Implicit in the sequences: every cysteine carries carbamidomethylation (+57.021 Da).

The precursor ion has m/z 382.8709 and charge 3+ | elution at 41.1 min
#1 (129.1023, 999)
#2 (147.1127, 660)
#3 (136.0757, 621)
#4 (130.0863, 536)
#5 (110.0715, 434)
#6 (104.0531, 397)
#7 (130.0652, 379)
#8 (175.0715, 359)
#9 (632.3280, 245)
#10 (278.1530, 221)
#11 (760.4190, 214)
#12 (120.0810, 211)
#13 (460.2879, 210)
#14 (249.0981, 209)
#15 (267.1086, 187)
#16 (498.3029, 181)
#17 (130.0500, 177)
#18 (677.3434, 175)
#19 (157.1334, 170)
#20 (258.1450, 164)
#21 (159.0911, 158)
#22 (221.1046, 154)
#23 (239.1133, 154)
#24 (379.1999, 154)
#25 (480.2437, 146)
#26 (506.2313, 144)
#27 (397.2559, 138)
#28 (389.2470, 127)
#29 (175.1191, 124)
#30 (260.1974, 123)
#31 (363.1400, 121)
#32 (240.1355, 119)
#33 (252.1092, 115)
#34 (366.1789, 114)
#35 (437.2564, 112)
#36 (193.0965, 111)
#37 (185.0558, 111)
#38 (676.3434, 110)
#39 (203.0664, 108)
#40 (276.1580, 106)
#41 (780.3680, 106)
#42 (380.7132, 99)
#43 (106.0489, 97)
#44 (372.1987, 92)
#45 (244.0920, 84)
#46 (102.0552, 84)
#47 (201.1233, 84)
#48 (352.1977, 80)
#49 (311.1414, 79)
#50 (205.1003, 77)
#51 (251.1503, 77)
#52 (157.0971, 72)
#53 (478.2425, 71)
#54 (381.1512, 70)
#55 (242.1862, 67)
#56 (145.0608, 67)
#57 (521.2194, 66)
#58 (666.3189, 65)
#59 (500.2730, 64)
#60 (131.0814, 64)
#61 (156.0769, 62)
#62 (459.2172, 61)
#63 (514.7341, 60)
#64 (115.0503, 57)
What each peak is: 147.1127 -> y1 | 276.1580 -> y2 | 632.3280 -> y5 | 760.4190 -> y6 | 380.7132 -> y6^2+ | 437.2564 -> y7^2+ | 203.0664 -> b2 | 258.1450 -> b5^2+ | 129.1023 -> y1-H2O | 130.0863 -> y1-NH3 | 500.2730 -> y4-NH3 | 372.1987 -> y6-NH3^2+ | 185.0558 -> b2-H2O | 175.0715 -> a2 | 102.0552 -> immonium E
Candidate: DSALKDQIEK (secure, 99%)
Molecular formula: C48H83N13O19; Calculated monoisotopic mass: 1145.5928 Da; Mass error: -1.7 ppm; Explained intensity: 36%; Cleavages seen: 6 of 9; From protein: Histidine kinase/HSP90-like ATPase domain-containing protein (DPMN_005153, A0A9D4MS56)

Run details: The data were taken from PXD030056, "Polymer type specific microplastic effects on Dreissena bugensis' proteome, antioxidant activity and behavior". Sample origin: Dreissena rostriformis bugensis. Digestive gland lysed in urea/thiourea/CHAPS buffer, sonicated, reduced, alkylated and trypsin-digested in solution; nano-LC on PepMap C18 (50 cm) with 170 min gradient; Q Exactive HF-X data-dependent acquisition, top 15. Experimental condition: material: digestive gland. Proteins were cut into peptides with trypsin. Note that the instrument was Q Exactive HF-X.